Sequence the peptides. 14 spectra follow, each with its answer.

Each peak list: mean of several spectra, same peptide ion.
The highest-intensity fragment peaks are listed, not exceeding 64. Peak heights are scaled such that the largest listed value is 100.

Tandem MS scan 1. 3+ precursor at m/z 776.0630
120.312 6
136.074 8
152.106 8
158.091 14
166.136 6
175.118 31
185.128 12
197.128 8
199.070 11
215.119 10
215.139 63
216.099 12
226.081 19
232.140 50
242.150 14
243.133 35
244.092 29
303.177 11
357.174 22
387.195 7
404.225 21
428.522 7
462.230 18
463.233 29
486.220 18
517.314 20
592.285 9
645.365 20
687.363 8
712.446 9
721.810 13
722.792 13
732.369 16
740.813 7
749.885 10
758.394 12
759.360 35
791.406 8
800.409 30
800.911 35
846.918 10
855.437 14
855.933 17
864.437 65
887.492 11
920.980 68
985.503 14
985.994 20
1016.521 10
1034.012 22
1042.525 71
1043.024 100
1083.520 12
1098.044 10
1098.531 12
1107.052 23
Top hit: IQDQLNELEERAEALDRQR, probable
Peaks accounted for: y1 (175.118), y2 (303.177), y7 (887.492), y16^2 (985.503), y17^2 (1043.024), y18^2 (1107.052), b2 (242.150), b3 (357.174), b9 (1083.520), y1-17 (158.091), y14-18^2 (855.933), y17-18^2 (1034.012), y18-18^2 (1098.044), y18-17^2 (1098.531), internal-NELE (486.220), y16^2+i (985.994)

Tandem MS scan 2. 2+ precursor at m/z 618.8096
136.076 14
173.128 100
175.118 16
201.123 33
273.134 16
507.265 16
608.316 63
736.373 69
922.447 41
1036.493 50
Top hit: SINWQTAFNR, secure
Peaks accounted for: y1 (175.118), y4 (507.265), y5 (608.316), y6 (736.373), y7 (922.447), y8 (1036.493), b2 (201.123), a2 (173.128)

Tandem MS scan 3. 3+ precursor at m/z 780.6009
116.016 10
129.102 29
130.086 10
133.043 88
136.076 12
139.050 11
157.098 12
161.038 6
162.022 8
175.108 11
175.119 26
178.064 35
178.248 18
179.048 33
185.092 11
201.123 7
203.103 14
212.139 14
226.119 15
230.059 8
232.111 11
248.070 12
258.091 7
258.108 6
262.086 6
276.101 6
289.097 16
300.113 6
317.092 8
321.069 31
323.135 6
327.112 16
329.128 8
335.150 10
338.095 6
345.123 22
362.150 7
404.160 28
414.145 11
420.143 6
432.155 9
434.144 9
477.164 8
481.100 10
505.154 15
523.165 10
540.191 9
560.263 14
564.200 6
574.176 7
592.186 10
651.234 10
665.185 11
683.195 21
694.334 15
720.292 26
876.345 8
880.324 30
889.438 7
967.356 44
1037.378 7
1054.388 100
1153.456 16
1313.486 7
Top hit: TTC[+57.0215]C[+57.0215]C[+57.0215]PSC[+57.0215]C[+57.0215]VSSC[+57.0215]C[+57.0215]RPQC[+57.0215], secure
Peaks accounted for: y1 (179.048), y3 (404.160), y4 (560.263), y5 (720.292), y6 (880.324), y7 (967.356), y8 (1054.388), y9 (1153.456), y10 (1313.486), b2 (203.103), b4 (523.165), b5 (683.195), y1-18 (161.038), y2-18 (289.097), y6-17^2 (432.155), b2-18 (185.092), b3-18 (345.123), b4-18 (505.154), b5-18 (665.185), a2 (175.108), internal-PQ (226.119), internal-SC[+57.0215]-18 (230.059), internal-SC[+57.0215] (248.070), internal-C[+57.0215]P (258.091), internal-TC[+57.0215] (262.086), internal-C[+57.0215]C[+57.0215] (321.069), internal-C[+57.0215]C[+57.0215]V (420.143), internal-C[+57.0215]C[+57.0215]R (477.164), internal-C[+57.0215]C[+57.0215]C[+57.0215] (481.100), internal-SC[+57.0215]C[+57.0215]R (564.200), imm C(cam) (133.043)

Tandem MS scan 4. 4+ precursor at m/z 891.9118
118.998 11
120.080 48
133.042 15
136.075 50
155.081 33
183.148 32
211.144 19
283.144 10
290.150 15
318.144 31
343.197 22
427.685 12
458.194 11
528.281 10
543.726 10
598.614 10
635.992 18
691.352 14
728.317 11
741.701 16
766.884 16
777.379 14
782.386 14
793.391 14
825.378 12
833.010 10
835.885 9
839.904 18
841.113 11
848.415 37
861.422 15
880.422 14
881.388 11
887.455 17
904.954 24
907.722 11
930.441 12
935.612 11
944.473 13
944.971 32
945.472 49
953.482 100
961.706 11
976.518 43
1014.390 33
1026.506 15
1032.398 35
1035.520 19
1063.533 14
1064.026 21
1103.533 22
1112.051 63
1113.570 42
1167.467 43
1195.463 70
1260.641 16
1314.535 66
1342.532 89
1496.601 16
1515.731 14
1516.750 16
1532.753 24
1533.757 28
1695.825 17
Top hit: TRYFC[+57.0215]C[+57.0215]GSYFPGYPIYGTNFHGTFRATPLN, probable
Peaks accounted for: y3 (343.197), y9 (976.518), y10 (1113.570), y11 (1260.641), y14 (1532.753), y14^2 (766.884), y15 (1695.825), y15^2 (848.415), y16^2 (904.954), y17^2 (953.482), y17^3 (635.992), y19^2 (1063.533), y20^2 (1112.051), y20^3 (741.701), b5 (728.317), b8 (1032.398), b9 (1195.463), b10 (1342.532), b12 (1496.601), y14-17 (1515.731), y15-17^2 (839.904), y17-18^2 (944.473), y17-17^2 (944.971), y18-17^2 (1026.506), y20-17^2 (1103.533), b8-18 (1014.390), a9 (1167.467), a10 (1314.535), internal-PG (155.081), internal-PI-28 (183.148), internal-PI (211.144), internal-PGY (318.144), internal-PGYPI (528.281), internal-PGYPIY (691.352), imm F (120.080), imm C(cam) (133.042), imm Y (136.075), y17-17^2+i (945.472), y19^2+i (1064.026), y14-17+i (1516.750), y14+i (1533.757)

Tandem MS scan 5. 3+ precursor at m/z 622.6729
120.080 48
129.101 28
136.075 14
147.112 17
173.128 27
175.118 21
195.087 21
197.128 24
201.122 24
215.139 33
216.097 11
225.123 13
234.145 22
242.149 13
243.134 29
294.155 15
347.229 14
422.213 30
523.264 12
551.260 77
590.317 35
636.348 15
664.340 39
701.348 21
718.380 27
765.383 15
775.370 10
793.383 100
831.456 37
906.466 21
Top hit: IFGSLNSLKLEIEQM[+15.9949]K, probable
Peaks accounted for: y1 (147.112), y2 (294.155), y3 (422.213), y4 (551.260), y5 (664.340), y6 (793.383), y7 (906.466), y1-18 (129.101), y6-18 (775.370), b7-18 (701.348), internal-SL-28 (173.128), internal-SL (201.122), internal-LE-28 (215.139), internal-LE-18 (225.123), internal-LE (243.134), imm F (120.080)

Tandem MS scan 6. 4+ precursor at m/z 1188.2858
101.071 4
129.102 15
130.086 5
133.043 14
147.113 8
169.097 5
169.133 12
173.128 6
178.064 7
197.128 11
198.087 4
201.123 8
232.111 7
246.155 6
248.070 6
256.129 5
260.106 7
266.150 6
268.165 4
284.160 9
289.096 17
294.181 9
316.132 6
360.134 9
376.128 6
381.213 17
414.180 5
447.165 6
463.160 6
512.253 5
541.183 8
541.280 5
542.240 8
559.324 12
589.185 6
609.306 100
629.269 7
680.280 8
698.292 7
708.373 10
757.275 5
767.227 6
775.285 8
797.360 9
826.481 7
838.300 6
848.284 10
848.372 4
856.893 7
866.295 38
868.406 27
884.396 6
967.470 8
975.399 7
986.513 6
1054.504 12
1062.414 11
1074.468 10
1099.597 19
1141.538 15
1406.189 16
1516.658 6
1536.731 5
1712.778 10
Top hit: C[+57.0215]QASC[+57.0215]C[+57.0215]VPVGC[+57.0215]QSSVC[+57.0215]VPVSFKPAVC[+57.0215]LPVSC[+57.0215]QSSVC[+57.0215]VPMSFK, probable
Peaks accounted for: y1 (147.113), y2 (294.181), y3 (381.213), y4 (512.253), y5 (609.306), y6 (708.373), y7 (868.406), y8 (967.470), y9 (1054.504), y10 (1141.538), y13 (1516.658), y15 (1712.778), y15^2 (856.893), y25^2 (1406.189), b2 (289.096), b3 (360.134), b4 (447.165), b6 (767.227), b7 (866.295), b9 (1062.414), y1-18 (129.102), y1-17 (130.086), y15-17^2 (848.372), b5-18 (589.185), b7-18 (848.284), a1 (133.043), a7 (838.300), internal-PA (169.097), internal-VP-28 (169.133), internal-VP (197.128), internal-C[+57.0215]V-28 (232.111), internal-SC[+57.0215] (248.070), internal-C[+57.0215]V (260.106), internal-PVS-18 (266.150), internal-PAV (268.165), internal-PVS (284.160), internal-PMS (316.132), internal-C[+57.0215]QS (376.128), internal-PVGC[+57.0215] (414.180), internal-C[+57.0215]QSS (463.160), internal-PAVC[+57.0215]L (541.280), internal-PVGC[+57.0215]Q (542.240), internal-PVSFK (559.324), internal-PVGC[+57.0215]QS (629.269), imm Q (101.071)

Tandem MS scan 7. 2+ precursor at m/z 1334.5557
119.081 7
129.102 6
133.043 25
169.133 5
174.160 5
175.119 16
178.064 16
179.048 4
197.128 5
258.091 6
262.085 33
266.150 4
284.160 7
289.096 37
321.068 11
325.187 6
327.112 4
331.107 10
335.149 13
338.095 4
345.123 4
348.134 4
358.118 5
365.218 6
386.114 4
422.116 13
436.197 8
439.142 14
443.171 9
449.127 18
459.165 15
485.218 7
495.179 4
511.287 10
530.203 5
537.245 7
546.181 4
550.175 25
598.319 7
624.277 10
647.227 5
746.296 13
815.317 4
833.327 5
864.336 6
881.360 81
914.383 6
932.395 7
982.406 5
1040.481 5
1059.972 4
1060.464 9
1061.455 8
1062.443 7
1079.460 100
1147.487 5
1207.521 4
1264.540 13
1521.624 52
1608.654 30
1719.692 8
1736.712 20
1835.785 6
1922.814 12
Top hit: TC[+57.0215]C[+57.0215]QPVSVQSPC[+57.0215]GQPTPC[+57.0215]STTC[+57.0215]R, secure
Peaks accounted for: y1 (175.119), y2 (335.149), y3 (436.197), y4 (537.245), y5 (624.277), y7 (881.360), y8 (982.406), y9 (1079.460), y10 (1207.521), y11 (1264.540), y13 (1521.624), y14 (1608.654), y15 (1736.712), y16 (1835.785), y17 (1922.814), y19^2 (1059.972), b2 (262.085), b3 (422.116), b4 (550.175), b5 (647.227), b6 (746.296), b7 (833.327), b8 (932.395), b9 (1060.464), b10 (1147.487), y7-17 (864.336), y9-18 (1061.455), y9-17 (1062.443), y15-17 (1719.692), b7-18 (815.317), b8-18 (914.383), internal-PV-28 (169.133), internal-PV (197.128), internal-PC[+57.0215] (258.091), internal-PVS-18 (266.150), internal-PVS (284.160), internal-C[+57.0215]Q (289.096), internal-C[+57.0215]C[+57.0215] (321.068), internal-QPV (325.187), internal-SPC[+57.0215]-18 (327.112), internal-SPC[+57.0215] (345.123), internal-PC[+57.0215]GQ (443.171), internal-C[+57.0215]C[+57.0215]Q (449.127), internal-C[+57.0215]QPV (485.218), internal-PVSVQ (511.287), internal-C[+57.0215]C[+57.0215]QP (546.181), internal-PVSVQS (598.319), imm C(cam) (133.043)

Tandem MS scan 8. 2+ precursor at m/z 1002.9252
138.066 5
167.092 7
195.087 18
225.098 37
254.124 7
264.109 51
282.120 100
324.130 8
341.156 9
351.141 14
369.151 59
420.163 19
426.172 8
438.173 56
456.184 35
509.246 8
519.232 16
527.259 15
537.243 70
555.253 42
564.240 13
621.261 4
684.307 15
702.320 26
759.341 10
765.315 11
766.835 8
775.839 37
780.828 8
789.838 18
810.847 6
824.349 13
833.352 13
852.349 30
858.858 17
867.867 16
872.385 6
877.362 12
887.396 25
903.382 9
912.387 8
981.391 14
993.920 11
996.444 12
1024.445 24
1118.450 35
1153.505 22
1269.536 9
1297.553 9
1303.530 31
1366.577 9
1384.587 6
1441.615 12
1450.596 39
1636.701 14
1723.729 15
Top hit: SGHSSVFGQHESGSGHSSAY, secure
Peaks accounted for: y5 (564.240), y6 (621.261), y8 (765.315), y9 (852.349), y10 (981.391), y11 (1118.450), y13 (1303.530), y14 (1450.596), y16 (1636.701), y17 (1723.729), b3 (282.120), b4 (369.151), b5 (456.184), b6 (555.253), b7 (702.320), b8 (759.341), b9 (887.396), b11 (1153.505), b13 (1297.553), b14 (1384.587), b15 (1441.615), b16^2 (789.838), b17^2 (833.352), b19^2 (912.387), b3-18 (264.109), b4-18 (351.141), b5-18 (438.173), b6-18 (537.243), b7-18 (684.307), b14-18 (1366.577), b16-18^2 (780.828), b17-18^2 (824.349), b18-18^2 (867.867), b19-18^2 (903.382), a3 (254.124), a4 (341.156), a6 (527.259), parent-18^2 (993.920), internal-GH-28 (167.092), internal-GH (195.087), internal-HS (225.098)

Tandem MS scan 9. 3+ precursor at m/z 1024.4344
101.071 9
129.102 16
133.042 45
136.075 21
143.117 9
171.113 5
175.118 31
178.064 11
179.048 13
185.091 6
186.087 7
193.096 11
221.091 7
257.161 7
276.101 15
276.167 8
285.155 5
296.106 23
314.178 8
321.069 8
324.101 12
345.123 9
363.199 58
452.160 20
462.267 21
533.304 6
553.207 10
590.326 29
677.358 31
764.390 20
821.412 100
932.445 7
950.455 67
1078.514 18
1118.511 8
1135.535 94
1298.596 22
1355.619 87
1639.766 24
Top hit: C[+57.0215]YQTSSC[+57.0215]GTGC[+57.0215]GIGGGIGYGQEGSSGAVSTR, secure
Peaks accounted for: y1 (175.118), y2 (276.167), y3 (363.199), y4 (462.267), y5 (533.304), y6 (590.326), y7 (677.358), y8 (764.390), y9 (821.412), y10 (950.455), y11 (1078.514), y12 (1135.535), y13 (1298.596), y14 (1355.619), y18 (1639.766), b2 (324.101), b3 (452.160), b4 (553.207), y10-18 (932.445), y12-17 (1118.511), a1 (133.042), a2 (296.106), internal-GI-28 (143.117), internal-GI (171.113), internal-GQ (186.087), internal-GY-28 (193.096), internal-GY (221.091), internal-GIGG (285.155), imm Q (101.071), imm Y (136.075)

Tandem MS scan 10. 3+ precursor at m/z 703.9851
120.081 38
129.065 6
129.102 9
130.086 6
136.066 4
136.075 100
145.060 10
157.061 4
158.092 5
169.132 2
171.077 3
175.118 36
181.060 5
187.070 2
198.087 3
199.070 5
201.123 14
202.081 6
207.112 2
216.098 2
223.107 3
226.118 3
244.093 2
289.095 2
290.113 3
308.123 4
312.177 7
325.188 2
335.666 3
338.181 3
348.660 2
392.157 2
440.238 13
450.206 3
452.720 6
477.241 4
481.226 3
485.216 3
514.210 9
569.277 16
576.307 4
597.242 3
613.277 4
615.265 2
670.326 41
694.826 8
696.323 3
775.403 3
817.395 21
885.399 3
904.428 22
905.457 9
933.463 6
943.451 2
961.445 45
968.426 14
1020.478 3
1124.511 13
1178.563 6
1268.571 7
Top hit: VPQC[+57.0215]QTQGSYGSFTEQHR, secure
Peaks accounted for: y1 (175.118), y2 (312.177), y3 (440.238), y4 (569.277), y5 (670.326), y5^2 (335.666), y6 (817.395), y7 (904.428), y7^2 (452.720), y8 (961.445), y8^2 (481.226), y9 (1124.511), y11 (1268.571), b3 (325.188), b4 (485.216), b5 (613.277), b17^2 (968.426), y1-17 (158.092), y8-18 (943.451), b6-18 (696.323), a2 (169.132), internal-GS (145.060), internal-PQ (226.118), internal-QC[+57.0215] (289.095), internal-GSY-18 (290.113), internal-GSY (308.123), internal-PQC[+57.0215]Q (514.210), imm F (120.081), imm Y (136.075)

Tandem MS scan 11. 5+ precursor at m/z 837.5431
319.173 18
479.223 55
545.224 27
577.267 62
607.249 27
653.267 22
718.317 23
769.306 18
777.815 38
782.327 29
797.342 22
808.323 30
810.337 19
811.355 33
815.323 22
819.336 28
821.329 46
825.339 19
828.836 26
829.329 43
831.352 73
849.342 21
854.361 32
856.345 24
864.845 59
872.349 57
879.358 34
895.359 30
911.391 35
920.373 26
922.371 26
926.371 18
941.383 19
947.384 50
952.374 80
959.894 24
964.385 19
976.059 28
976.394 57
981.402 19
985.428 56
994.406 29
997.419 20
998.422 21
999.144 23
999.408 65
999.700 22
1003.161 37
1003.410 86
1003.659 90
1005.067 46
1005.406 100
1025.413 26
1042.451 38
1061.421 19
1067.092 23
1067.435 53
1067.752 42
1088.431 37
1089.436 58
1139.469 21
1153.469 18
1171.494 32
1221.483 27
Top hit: SSSSGQHGSGLGESSGFGHHESSSGQSSSYSQHGSGSGHSSGYG, probable
Peaks accounted for: y6 (607.249), y9 (808.323), y10 (895.359), y11 (952.374), y12 (1089.436), y12^2 (545.224), y16^2 (777.815), y17^2 (821.329), y18^2 (864.845), y30^3 (976.059), y31^3 (1005.067), y33^3 (1067.092), b9 (815.323), b10 (872.349), b11 (985.428), b12 (1042.451), b13 (1171.494), b21^2 (1005.406), b26^3 (819.336), y16-17^2 (769.306), y18-17^2 (856.345), y19-17^2 (920.373), b7-18 (653.267), b12-17 (1025.413), b13-18 (1153.469), y30^3+i (976.394), y33^3+i (1067.435), y33^3+2i (1067.752)

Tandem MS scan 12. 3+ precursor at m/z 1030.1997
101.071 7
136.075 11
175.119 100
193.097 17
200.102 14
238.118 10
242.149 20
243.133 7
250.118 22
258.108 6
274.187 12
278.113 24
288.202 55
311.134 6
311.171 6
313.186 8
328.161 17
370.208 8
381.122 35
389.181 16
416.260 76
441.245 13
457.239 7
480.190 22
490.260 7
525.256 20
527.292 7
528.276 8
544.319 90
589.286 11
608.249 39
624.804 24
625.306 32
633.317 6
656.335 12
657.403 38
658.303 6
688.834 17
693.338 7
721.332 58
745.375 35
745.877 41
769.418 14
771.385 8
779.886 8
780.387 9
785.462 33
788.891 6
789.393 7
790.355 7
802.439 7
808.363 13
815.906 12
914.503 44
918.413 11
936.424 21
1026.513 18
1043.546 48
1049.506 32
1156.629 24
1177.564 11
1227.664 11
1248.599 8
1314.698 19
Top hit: EGRYC[+57.0215]VQLSQIQAQISALEEQLQQIR, probable
Peaks accounted for: y1 (175.119), y2 (288.202), y3 (416.260), y4 (544.319), y5 (657.403), y6 (785.462), y7 (914.503), y8 (1043.546), y9 (1156.629), y10 (1227.664), y11 (1314.698), y4-17 (527.292), y8-17 (1026.513), y13-18^2 (769.418), internal-QA (200.102), internal-QL (242.149), internal-LE (243.133), internal-EQ (258.108), internal-IQA (313.186), internal-QAQ (328.161), internal-QIQ (370.208), internal-QIQA (441.245), internal-QLSQ (457.239), imm Q (101.071), imm Y (136.075)

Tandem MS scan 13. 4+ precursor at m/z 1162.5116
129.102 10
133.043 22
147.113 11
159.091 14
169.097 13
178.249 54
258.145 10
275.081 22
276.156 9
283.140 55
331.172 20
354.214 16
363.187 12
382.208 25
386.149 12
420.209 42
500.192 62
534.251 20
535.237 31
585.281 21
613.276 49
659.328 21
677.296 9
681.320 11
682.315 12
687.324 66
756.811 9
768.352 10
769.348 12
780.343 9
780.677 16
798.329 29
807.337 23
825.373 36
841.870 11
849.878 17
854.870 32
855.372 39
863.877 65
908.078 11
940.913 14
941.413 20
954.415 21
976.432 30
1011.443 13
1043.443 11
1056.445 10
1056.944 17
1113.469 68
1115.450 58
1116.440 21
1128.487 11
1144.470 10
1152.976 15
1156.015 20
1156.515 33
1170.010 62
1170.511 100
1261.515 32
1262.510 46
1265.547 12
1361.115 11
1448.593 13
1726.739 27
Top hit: SSARSGLSGLGSC[+57.0215]LPGSYLSSEC[+57.0215]HTSGFVGSGGWFC[+57.0215]EGSFNGSEK, probable
Peaks accounted for: y1 (147.113), y2 (276.156), y3 (363.187), y4 (420.209), y5 (534.251), y6 (681.320), y7 (768.352), y8 (825.373), y9 (954.415), y11 (1261.515), y1-18 (129.102), y2-18 (258.145), imm C(cam) (133.043), imm W (159.091), y11+i (1262.510)

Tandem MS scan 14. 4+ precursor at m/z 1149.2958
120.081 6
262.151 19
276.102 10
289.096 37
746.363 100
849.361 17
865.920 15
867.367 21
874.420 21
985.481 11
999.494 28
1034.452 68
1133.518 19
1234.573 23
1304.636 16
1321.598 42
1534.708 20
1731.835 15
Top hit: TFVSSGC[+57.0215]QPLGGISSVC[+57.0215]QPVGGISTVC[+57.0215]QPVGGVSTVC[+57.0215]QPAC[+57.0215]GVSR, probable
Peaks accounted for: y2 (262.151), y7 (746.363), y8 (874.420), y9 (1034.452), y10 (1133.518), y11 (1234.573), y12 (1321.598), y15 (1534.708), y17^2 (865.920), b8 (867.367), b13 (1304.636), b8-18 (849.361), internal-C[+57.0215]Q (289.096), imm F (120.081)

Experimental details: Sample source (organism): Homo sapiens. The experiment used HCD for fragmentation.